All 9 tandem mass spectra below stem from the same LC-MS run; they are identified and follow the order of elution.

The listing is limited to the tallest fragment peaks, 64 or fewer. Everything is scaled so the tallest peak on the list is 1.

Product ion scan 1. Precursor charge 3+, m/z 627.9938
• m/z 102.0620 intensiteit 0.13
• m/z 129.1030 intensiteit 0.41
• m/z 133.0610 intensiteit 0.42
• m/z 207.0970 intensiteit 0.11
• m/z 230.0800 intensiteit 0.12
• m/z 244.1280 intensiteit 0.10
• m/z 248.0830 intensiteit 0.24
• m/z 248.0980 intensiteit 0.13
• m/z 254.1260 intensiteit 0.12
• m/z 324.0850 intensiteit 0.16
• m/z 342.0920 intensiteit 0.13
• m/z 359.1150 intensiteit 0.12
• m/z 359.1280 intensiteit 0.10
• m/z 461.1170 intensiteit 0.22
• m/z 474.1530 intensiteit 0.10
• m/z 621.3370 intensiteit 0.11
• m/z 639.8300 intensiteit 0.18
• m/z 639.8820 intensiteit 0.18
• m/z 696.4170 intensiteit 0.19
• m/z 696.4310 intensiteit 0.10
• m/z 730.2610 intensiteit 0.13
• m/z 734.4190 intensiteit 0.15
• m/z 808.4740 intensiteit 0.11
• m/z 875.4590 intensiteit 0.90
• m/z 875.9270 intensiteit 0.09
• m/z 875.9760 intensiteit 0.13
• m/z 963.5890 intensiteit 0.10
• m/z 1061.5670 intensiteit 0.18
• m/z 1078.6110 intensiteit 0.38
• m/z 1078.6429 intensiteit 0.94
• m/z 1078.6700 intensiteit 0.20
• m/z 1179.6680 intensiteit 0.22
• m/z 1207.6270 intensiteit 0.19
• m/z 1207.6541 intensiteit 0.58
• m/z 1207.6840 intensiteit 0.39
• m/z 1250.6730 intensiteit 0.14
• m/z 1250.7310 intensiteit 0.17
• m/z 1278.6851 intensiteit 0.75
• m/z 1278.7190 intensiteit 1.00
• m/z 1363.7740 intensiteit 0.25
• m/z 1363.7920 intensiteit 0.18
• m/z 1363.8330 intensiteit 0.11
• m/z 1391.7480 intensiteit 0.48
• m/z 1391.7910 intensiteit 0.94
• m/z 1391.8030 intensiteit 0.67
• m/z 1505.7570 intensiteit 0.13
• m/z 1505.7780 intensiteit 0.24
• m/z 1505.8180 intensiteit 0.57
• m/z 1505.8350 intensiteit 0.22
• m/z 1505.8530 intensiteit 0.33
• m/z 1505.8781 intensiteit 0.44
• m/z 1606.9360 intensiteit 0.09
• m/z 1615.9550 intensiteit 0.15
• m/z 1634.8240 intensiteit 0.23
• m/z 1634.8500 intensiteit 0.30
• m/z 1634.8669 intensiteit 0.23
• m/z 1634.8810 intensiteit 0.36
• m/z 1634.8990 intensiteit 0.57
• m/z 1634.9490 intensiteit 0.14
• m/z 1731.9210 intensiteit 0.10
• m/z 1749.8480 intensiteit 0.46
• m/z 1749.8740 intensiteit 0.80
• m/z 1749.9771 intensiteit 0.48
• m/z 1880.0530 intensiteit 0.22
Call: NRPNRLIVDEAINEDN
Confidence: 0.99
Not ruled out: none in contention
Molecular formula: C77H128N26O29
Precursor error: +13.5 ppm
Intensity explained: 41%
Species: Homo sapiens
Fragment ions:
133.0610	y1
230.0800	y2-H2O
248.0830	y2
254.1260	b2-NH3
359.1150	y3-H2O
474.1530	y4-NH3
621.3370	b5-NH3
639.8300	b11++
734.4190	b6-NH3
875.4590	b15++
875.9270	y15-NH3++
963.5890	b8
1061.5670	b9-NH3
1078.6110	b9
1179.6680	a10
1207.6541	b10
1278.6851	b11
1363.7740	a12
1391.7910	b12
1505.8180	b13
1634.8669	b14
1731.9210	b15-H2O
1749.8740	b15

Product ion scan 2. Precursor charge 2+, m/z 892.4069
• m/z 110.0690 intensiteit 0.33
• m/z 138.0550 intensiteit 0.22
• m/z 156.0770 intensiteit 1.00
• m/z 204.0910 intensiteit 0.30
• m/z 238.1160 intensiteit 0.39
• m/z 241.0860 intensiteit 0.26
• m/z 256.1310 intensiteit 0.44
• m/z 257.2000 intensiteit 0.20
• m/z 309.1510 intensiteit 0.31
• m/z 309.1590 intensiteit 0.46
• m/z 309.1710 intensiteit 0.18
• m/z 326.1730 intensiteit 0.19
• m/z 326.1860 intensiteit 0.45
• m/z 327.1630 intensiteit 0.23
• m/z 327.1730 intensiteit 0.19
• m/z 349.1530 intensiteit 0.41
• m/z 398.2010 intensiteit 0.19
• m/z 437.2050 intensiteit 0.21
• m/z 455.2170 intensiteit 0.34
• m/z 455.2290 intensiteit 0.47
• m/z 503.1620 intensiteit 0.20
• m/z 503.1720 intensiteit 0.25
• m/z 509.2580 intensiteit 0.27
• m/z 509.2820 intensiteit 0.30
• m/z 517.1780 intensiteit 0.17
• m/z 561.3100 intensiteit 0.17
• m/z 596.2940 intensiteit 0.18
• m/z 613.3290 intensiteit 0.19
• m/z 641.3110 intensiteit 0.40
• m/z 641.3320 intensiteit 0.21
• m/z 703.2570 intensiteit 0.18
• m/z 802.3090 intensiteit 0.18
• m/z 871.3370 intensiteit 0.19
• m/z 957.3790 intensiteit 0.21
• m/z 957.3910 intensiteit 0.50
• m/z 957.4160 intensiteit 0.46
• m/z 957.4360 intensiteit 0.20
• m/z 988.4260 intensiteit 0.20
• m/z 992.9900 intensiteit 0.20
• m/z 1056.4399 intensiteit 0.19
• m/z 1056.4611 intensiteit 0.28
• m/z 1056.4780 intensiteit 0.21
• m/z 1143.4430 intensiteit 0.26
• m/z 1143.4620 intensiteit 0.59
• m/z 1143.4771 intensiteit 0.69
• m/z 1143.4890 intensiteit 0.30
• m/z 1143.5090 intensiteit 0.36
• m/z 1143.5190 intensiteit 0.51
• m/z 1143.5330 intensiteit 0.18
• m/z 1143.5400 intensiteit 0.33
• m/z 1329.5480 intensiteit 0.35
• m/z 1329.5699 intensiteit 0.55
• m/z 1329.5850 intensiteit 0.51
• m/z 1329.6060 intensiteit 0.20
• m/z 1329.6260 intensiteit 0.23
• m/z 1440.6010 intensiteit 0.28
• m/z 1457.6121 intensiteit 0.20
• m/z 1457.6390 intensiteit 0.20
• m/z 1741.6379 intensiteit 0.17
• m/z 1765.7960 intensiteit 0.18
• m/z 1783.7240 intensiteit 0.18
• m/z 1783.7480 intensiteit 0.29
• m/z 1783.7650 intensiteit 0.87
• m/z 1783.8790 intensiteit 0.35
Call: GPTAQWSVEDEEEAVH
Confidence: 0.99
Not ruled out: none in contention
Molecular formula: C76H110N20O30
Precursor error: +16.6 ppm
Intensity explained: 39%
Species: Homo sapiens
Fragment ions:
110.0690	imm. H
156.0770	y1
238.1160	b3-H2O
256.1310	b3
309.1590	b4-H2O
326.1860	y3
327.1630	b4
398.2010	internal-PTAQ
437.2050	b5-H2O
455.2290	b5
503.1620	internal-EDEE
641.3110	b6
957.3790	y8
1056.4399	y9
1143.4771	y10
1329.5699	b12
1440.6010	b13-H2O
1457.6121	y12
1783.7650	p

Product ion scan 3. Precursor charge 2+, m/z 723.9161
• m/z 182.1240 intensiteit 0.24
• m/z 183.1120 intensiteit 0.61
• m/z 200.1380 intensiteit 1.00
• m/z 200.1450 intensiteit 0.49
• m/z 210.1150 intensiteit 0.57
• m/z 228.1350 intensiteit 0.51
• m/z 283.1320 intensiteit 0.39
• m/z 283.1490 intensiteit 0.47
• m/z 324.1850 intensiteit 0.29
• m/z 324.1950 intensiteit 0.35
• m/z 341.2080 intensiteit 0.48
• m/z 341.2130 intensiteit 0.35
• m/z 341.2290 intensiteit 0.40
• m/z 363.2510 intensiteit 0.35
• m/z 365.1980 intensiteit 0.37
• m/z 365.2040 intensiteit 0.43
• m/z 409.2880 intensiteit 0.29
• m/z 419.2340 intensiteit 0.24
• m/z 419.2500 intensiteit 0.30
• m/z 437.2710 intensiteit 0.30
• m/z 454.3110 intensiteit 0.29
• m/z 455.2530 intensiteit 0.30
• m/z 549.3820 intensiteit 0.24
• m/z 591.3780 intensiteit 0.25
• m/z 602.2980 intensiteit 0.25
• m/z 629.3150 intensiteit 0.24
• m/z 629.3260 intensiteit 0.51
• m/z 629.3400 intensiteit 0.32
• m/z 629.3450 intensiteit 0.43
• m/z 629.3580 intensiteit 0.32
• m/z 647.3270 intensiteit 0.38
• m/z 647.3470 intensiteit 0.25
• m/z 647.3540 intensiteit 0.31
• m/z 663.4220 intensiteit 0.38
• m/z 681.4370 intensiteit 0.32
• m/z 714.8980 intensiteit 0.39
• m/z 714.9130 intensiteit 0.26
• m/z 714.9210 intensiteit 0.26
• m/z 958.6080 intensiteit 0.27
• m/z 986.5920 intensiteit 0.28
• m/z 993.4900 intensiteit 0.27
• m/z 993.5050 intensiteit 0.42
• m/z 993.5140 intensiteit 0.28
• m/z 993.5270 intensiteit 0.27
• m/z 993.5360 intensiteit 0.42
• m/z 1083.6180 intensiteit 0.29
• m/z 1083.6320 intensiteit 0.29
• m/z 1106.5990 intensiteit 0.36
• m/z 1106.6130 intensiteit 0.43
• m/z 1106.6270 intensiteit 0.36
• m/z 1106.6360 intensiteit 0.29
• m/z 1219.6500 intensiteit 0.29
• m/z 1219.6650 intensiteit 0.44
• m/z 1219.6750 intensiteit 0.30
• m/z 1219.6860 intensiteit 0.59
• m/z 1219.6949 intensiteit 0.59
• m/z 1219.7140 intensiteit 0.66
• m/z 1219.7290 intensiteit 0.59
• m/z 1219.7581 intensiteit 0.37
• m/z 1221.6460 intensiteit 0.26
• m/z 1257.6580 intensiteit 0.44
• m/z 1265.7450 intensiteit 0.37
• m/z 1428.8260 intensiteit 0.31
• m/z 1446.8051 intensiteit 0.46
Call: QVIILNHPGQISAG
Confidence: 0.90
Not ruled out: none in contention
Molecular formula: C64H107N19O19
Precursor error: +12.8 ppm
Intensity explained: 28%
Fragment ions:
200.1380	a2
228.1350	b2
324.1950	b3-NH3
341.2130	b3
365.1980	internal-LNH
437.2710	b4-NH3
454.3110	b4
549.3820	b5-H2O
629.3260	y7
663.4220	b6-H2O
681.4370	b6
714.8980	p-H2O++
993.5140	y10
1083.6180	b10-NH3
1106.5990	y11
1219.6750	y12
1446.8051	p

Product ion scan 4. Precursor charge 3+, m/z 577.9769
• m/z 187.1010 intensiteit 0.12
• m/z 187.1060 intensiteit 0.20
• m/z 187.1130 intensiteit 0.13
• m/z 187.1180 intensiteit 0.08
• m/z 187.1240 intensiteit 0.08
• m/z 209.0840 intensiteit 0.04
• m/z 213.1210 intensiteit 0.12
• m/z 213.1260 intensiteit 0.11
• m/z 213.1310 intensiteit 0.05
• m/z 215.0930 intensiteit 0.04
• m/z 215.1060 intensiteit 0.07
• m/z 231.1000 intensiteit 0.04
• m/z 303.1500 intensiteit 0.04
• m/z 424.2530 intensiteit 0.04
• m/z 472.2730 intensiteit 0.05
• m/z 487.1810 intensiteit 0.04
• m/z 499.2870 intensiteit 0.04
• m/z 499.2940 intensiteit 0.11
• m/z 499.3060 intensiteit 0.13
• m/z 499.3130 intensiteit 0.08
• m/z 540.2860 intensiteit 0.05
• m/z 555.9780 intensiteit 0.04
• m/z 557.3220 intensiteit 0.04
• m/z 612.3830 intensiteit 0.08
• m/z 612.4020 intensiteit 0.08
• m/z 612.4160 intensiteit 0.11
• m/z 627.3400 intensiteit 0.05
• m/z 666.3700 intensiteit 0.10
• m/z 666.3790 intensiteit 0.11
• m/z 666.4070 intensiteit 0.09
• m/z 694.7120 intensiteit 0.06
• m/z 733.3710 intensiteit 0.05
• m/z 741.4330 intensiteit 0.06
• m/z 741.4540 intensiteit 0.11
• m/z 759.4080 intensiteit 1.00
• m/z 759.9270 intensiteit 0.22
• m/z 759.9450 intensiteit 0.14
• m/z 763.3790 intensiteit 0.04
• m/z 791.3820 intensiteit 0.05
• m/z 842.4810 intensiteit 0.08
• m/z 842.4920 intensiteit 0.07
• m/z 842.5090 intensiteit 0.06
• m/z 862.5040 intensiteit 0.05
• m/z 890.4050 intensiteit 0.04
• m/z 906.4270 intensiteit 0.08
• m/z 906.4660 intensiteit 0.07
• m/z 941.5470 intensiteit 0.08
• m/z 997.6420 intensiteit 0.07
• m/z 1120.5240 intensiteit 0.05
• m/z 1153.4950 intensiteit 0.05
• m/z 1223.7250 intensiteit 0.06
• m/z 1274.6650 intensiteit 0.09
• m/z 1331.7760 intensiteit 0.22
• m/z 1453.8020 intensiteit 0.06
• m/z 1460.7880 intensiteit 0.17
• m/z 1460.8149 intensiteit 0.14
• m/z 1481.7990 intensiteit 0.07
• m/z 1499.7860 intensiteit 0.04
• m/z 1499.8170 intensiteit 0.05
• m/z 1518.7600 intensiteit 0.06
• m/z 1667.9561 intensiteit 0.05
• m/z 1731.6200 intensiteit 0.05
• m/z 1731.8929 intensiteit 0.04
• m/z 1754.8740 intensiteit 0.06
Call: DVGEYRAVTELGRPVA
Confidence: 0.99
Not ruled out: none in contention
Molecular formula: C75H122N22O25
Precursor error: +7.9 ppm
Intensity explained: 42%
Species: Homo sapiens
Fragment ions:
187.1060	a2
213.1310	y4-NH3++
215.1060	b2
231.1000	internal-TE
499.2940	y5
612.3830	y6
666.3790	y12++
741.4330	y7
759.4080	y14++
763.3790	b14-H2O++
791.3820	b7
842.4810	y8
941.5470	y9
1120.5240	b10
1331.7760	y12
1460.7880	y13
1499.7860	y14-H2O
1731.8929	p

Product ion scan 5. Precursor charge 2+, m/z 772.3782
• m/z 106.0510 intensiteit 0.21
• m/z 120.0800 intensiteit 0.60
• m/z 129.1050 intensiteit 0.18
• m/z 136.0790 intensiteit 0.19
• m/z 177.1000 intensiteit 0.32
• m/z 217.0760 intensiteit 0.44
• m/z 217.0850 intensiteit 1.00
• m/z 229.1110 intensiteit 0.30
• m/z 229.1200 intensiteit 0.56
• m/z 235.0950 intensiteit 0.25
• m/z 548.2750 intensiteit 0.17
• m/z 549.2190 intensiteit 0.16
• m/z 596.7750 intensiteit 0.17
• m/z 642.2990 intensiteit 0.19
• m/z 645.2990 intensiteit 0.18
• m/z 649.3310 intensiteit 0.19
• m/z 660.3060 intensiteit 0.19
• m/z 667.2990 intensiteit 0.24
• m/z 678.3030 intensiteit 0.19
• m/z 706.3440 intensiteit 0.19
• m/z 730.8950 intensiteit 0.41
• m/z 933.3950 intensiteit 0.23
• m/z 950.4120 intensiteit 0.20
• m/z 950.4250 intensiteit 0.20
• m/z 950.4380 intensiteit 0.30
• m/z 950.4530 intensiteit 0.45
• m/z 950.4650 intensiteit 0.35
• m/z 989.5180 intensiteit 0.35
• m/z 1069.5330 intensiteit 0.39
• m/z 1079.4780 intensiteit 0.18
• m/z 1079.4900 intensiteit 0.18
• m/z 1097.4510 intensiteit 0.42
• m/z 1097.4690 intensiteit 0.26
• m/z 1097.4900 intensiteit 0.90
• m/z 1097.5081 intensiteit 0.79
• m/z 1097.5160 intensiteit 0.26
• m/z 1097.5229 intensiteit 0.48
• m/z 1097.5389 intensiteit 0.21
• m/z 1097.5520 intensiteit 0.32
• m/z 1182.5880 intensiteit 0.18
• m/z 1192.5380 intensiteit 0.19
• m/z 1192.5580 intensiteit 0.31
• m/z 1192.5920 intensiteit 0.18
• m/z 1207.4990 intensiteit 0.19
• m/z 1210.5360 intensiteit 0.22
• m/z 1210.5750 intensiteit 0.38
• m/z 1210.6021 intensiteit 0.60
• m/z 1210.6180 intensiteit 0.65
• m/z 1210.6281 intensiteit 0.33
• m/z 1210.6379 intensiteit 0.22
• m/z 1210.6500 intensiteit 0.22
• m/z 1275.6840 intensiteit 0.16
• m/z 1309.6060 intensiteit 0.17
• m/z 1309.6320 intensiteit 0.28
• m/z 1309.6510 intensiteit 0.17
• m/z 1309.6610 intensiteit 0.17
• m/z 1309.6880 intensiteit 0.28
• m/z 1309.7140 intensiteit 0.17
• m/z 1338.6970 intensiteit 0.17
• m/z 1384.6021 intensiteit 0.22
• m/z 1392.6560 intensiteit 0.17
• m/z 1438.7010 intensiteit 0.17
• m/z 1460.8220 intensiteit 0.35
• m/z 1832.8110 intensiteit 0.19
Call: GFTNKGTEDFIVES
Confidence: 0.99
Not ruled out: none in contention
Molecular formula: C68H102N16O25
Precursor error: +14.0 ppm
Intensity explained: 29%
Species: Homo sapiens
Fragment ions:
106.0510	y1
120.0800	imm. F
177.1000	a2
217.0850	y2-H2O
235.0950	y2
548.2750	b5
596.7750	b11-H2O++
706.3440	b7
933.3950	b9-NH3
950.4250	b9
1079.4780	b10-H2O
1097.4900	b10
1182.5880	a11
1192.5580	b11-H2O
1210.5750	b11
1309.6510	b12
1438.7010	b13

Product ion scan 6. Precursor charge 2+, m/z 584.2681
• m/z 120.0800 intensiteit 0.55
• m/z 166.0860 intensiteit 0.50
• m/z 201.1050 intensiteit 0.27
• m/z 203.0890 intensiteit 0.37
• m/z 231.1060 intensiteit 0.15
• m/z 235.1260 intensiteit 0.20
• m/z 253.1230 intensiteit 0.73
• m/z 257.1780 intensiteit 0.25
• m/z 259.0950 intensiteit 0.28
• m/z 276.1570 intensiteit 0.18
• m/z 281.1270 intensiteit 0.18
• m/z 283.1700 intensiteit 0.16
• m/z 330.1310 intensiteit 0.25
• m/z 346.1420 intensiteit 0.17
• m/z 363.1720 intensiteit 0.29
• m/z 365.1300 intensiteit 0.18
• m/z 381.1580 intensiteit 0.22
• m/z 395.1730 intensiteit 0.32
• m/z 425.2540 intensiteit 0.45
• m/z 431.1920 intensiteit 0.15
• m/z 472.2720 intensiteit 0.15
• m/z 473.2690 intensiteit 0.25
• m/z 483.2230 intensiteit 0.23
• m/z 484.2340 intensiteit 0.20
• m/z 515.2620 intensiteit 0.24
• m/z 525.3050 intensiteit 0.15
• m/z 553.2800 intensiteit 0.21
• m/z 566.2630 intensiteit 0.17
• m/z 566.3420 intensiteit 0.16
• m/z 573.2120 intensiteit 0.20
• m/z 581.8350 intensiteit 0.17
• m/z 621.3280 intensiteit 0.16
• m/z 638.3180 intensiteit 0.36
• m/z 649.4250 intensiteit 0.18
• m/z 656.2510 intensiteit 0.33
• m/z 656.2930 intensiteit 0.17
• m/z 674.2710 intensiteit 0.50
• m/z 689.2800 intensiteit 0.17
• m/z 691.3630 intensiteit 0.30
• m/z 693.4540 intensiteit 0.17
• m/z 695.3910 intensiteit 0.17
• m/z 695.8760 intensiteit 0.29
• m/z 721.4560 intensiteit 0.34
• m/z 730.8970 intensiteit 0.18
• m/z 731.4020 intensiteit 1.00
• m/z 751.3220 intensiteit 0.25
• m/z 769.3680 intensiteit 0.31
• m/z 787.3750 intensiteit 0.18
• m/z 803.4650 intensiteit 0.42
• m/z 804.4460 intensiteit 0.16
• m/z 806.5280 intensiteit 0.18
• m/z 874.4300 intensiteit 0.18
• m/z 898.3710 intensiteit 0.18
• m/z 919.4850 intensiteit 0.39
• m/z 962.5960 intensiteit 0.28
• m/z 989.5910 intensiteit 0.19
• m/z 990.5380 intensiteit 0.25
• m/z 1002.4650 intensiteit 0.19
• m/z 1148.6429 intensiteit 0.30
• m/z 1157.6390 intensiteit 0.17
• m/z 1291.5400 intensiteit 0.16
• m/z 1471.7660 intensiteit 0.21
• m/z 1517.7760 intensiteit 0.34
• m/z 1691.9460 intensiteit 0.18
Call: EEAENTLQSF
Confidence: 0.95
Not ruled out: none in contention
Molecular formula: C49H74N12O21
Precursor error: +10.7 ppm
Intensity explained: 29%
Species: Homo sapiens
Fragment ions:
120.0800	imm. F
166.0860	y1
231.1060	a2
253.1230	y2
259.0950	b2
330.1310	b3
363.1720	y3-H2O
573.2120	b5
656.2510	b6-H2O
674.2710	b6
691.3630	y6-H2O
769.3680	b7-H2O
787.3750	b7
898.3710	b8-NH3
1002.4650	b9

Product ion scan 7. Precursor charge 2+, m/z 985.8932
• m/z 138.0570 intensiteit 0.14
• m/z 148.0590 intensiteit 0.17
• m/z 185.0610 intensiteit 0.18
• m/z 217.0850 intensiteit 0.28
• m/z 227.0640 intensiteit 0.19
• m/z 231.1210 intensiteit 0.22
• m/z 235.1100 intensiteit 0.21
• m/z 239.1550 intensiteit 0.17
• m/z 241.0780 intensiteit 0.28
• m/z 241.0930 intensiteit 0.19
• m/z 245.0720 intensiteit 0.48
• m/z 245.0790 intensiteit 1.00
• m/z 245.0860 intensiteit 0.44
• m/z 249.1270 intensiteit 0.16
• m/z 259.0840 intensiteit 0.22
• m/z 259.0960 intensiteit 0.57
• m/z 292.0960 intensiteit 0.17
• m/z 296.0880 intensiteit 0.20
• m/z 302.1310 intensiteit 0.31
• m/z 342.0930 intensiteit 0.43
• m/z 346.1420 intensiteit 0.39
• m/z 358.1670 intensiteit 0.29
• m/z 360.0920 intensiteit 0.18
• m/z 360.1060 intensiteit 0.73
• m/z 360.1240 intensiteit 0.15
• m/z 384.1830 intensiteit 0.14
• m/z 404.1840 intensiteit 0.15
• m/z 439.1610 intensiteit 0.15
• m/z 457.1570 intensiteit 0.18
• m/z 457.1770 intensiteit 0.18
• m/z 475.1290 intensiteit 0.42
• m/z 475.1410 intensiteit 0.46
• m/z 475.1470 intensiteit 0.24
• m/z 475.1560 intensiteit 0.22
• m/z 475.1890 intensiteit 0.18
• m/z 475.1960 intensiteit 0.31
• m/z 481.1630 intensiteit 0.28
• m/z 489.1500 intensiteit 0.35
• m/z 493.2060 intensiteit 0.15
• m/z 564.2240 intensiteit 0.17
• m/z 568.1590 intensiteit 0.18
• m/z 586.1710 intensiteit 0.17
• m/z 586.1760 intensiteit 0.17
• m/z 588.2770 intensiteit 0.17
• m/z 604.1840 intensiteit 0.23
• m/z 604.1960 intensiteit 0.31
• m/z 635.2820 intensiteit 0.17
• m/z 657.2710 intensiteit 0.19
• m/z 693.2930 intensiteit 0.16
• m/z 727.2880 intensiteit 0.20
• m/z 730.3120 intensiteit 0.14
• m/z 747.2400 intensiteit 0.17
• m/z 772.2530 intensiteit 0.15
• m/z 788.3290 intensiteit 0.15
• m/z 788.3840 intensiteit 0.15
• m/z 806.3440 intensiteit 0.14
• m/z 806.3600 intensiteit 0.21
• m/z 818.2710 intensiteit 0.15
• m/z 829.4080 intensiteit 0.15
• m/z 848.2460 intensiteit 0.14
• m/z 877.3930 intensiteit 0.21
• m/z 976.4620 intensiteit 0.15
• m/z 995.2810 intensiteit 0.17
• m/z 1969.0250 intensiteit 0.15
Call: LEDFTEAAVDEDDEDEE
Confidence: 0.90
Not ruled out: none in contention
Molecular formula: C80H115N17O41
Precursor error: +14.3 ppm
Intensity explained: 14%
Species: Homo sapiens
Fragment ions:
148.0590	y1
259.0960	y2-H2O
358.1670	b3
588.2770	b5-H2O
788.3290	b7-H2O
806.3600	b7
877.3930	b8
976.4620	b9
995.2810	y8

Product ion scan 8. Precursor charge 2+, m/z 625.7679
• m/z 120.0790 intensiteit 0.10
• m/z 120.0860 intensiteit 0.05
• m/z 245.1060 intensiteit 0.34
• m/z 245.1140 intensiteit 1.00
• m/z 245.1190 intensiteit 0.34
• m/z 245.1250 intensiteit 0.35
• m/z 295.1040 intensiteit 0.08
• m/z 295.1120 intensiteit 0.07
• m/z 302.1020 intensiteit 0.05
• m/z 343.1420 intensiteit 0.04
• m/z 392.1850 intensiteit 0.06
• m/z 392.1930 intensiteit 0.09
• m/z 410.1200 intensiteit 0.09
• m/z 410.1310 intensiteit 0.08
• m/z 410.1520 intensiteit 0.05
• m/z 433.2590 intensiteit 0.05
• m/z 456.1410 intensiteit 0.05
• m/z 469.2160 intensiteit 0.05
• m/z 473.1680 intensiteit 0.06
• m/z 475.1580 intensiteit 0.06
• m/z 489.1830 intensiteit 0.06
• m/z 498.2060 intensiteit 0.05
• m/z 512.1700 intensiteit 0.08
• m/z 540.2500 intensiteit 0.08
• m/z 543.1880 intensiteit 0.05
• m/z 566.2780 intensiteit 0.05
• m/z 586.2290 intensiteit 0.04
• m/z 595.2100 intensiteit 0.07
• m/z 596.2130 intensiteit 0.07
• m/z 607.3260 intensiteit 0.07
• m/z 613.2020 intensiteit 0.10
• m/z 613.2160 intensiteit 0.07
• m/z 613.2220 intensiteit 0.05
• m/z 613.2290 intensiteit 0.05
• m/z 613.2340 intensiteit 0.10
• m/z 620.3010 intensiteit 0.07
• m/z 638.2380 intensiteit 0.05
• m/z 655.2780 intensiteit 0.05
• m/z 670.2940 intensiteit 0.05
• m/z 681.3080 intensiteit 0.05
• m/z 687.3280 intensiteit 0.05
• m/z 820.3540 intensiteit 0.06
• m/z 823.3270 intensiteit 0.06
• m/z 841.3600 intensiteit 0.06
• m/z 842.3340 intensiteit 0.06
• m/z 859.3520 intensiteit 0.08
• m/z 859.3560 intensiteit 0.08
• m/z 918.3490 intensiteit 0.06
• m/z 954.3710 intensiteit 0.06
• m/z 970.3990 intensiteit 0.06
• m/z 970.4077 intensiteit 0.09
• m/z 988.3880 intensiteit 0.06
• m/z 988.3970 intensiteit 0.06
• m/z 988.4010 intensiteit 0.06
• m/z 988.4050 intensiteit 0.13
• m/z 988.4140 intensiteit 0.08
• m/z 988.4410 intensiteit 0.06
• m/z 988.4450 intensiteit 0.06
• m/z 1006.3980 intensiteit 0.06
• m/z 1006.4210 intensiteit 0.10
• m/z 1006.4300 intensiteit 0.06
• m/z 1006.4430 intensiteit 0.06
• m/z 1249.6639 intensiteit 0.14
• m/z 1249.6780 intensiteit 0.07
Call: DADGNGTIDFPE
Confidence: 0.90
Not ruled out: none in contention
Molecular formula: C52H75N13O23
Precursor error: +9.1 ppm
Intensity explained: 27%
Species: Homo sapiens
Fragment ions:
245.1140	y2
302.1020	b3
392.1850	y3
456.1410	b5-NH3
473.1680	b5
613.2220	b7-H2O
620.3010	y5
842.3340	b9-NH3
859.3520	b9
988.4010	b10-H2O
1006.4210	b10

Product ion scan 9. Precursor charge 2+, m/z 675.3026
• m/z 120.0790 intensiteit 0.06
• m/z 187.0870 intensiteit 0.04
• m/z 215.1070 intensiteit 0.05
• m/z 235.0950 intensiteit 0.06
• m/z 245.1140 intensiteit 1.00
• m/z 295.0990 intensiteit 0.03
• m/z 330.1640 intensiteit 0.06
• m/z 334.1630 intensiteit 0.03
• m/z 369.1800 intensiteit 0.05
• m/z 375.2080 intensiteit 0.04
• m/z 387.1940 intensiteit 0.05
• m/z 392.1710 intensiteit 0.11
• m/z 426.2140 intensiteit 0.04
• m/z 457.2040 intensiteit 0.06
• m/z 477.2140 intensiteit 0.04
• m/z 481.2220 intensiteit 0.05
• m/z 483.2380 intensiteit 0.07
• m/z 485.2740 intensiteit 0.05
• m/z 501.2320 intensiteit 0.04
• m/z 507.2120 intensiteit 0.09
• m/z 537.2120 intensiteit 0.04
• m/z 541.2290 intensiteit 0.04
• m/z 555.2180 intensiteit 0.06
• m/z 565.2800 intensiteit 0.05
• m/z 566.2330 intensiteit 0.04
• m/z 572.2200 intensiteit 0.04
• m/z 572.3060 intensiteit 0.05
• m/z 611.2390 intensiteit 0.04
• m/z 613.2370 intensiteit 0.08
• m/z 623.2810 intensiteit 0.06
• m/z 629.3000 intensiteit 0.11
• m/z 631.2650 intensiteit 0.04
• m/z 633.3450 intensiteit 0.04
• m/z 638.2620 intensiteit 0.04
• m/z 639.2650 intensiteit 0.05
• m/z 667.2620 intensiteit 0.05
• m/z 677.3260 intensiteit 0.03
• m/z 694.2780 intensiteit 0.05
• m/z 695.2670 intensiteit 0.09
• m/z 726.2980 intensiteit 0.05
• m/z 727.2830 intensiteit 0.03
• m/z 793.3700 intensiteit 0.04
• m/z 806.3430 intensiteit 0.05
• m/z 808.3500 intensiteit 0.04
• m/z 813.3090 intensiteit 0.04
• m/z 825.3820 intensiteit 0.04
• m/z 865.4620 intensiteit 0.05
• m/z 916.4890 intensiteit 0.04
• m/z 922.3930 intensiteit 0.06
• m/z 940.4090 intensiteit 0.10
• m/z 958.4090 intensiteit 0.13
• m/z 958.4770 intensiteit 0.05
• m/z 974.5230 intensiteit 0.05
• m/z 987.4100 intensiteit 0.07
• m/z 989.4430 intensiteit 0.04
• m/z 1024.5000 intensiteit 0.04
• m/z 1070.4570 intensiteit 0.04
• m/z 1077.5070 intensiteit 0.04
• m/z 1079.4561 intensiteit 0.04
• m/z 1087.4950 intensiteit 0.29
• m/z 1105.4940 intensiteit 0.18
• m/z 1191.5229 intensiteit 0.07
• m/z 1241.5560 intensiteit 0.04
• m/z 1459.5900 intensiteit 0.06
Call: VDADGNGTIDFPE
Confidence: 0.90
Not ruled out: none in contention
Molecular formula: C57H84N14O24
Precursor error: +9.1 ppm
Intensity explained: 49%
Species: Homo sapiens
Fragment ions:
120.0790	imm. F
215.1070	b2
245.1140	y2
330.1640	internal-TID
387.1940	internal-GTID
392.1710	y3
507.2120	y4
555.2180	b6-NH3
572.2200	b6
611.2390	b7-H2O
825.3820	b9-H2O
940.4090	b10-H2O
958.4090	b10
1087.4950	b11-H2O
1105.4940	b11

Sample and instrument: The sample was sourced from Homo sapiens. Experimental condition: run type: fraction series; strain: IHW09063; material: HLA-homozygous B lymphoblastoid cells; medium: RPMI with 15% fetal bovine serum and sodium pyruvate; extract: HLA-DQ-bound peptides (SPVL3 antibody affinity eluate); fraction: RP-HPLC fraction 20. The peptides were analyzed without enzymatic digestion. Measured on TripleTOF 5600.